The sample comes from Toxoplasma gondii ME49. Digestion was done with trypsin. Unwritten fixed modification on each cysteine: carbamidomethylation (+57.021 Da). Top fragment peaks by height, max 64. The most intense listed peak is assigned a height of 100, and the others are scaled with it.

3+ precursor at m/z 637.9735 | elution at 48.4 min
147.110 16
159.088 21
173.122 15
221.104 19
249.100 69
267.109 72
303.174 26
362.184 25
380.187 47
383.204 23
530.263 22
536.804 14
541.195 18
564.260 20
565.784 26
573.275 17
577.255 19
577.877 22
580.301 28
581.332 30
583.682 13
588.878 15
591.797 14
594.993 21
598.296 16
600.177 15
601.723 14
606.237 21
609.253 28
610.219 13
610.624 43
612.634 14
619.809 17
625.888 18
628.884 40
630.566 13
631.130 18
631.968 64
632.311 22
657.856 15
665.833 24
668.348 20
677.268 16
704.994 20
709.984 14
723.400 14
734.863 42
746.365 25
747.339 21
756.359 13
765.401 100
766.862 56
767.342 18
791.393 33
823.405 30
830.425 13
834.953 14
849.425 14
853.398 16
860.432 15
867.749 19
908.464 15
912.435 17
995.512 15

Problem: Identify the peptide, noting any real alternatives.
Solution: EHLSDLSAFM[Oxidation]PHLDAGR - almost certain, 99%

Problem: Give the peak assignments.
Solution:
ion	m/z
b2-H2O	249.10
b2	267.11
y3	303.17
b3-H2O	362.18
y7++	383.20
p-H2O+++	631.97
y12++	665.83
y6	668.35
y14-CH4SO++	734.86
y7	765.40
y14++	766.86
y15++	823.41
b8	853.40
y8	912.44
y9-CH4SO	995.51